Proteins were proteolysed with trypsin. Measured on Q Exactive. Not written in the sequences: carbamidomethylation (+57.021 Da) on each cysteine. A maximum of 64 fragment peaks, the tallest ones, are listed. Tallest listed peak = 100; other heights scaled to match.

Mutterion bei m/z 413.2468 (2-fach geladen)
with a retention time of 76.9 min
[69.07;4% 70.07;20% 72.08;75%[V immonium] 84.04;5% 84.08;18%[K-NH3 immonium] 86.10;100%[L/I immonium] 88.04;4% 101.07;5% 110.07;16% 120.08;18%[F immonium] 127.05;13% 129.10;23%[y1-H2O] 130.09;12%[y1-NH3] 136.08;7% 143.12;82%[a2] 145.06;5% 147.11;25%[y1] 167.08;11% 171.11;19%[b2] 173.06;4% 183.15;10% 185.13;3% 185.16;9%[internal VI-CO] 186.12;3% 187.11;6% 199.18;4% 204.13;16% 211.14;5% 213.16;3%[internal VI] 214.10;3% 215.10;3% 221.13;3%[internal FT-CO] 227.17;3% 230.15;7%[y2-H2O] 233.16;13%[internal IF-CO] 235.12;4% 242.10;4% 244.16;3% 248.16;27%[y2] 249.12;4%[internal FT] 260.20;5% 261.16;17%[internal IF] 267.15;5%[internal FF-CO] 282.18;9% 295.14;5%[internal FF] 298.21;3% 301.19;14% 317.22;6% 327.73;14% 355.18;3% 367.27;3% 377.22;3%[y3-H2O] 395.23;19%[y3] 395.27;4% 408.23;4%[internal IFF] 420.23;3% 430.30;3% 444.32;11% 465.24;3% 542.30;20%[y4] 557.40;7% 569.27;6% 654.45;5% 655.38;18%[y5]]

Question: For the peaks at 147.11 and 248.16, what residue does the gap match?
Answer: Subtraction gives 101.05, which matches the residue mass of threonine (T) (101.05).

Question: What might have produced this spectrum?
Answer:
* AVIFFTK (prob. 99%)

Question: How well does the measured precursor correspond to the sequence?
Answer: The calculated m/z equals 413.2471; accordingly, the error equals -0.7 ppm.

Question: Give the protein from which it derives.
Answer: Clathrin heavy chain (MEDL_5852, A0A8S3Q3R5), residues 1466 to 1472.

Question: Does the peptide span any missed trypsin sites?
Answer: No missed cleavages.

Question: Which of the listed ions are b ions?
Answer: b2.